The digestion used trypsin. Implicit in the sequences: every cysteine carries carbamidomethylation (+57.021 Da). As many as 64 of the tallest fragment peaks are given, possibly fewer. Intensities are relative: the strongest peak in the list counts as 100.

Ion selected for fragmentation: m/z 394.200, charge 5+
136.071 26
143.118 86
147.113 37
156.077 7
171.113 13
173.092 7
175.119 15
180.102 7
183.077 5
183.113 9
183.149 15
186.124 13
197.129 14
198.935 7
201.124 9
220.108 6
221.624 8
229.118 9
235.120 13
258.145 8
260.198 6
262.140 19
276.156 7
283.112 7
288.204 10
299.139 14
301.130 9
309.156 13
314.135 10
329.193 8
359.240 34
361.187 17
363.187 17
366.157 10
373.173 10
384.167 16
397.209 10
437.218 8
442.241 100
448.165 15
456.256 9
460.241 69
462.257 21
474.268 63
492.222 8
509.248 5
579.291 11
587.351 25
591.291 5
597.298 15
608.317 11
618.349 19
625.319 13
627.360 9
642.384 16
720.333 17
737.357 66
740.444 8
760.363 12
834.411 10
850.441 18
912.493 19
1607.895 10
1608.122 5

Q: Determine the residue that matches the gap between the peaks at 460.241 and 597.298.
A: Difference 137.057, in line with histidine (H) (residue mass 137.059).

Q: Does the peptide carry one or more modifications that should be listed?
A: Modified: yes (oxidation on M10).

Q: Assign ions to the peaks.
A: 147.11 is y1 | 262.14 is y2 | 363.19 is y3 | 460.24 is y4 | 597.30 is y5 | 760.36 is y6 | 258.15 is b2 | 509.25 is b4 | 608.32 is b5 | 737.36 is b6 | 850.44 is b7 | 173.09 is y3-H2O^2 | 579.29 is y5-H2O | 492.22 is b4-NH3 | 591.29 is b5-NH3 | 720.33 is b6-NH3 | 314.14 is PTD internal | 448.17 is M(+15.99)YH internal

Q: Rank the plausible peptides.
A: KEHNVELPIM(+15.99)YHPTDK
Probability: 0.99
Not ruled out: none close

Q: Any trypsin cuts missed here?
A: After K1; 1 in total.

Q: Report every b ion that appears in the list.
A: b2, b4, b5, b6 and b7.

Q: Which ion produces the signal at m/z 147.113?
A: m/z 147.113 is identified as y1, representing the last residue (K), charge 1+.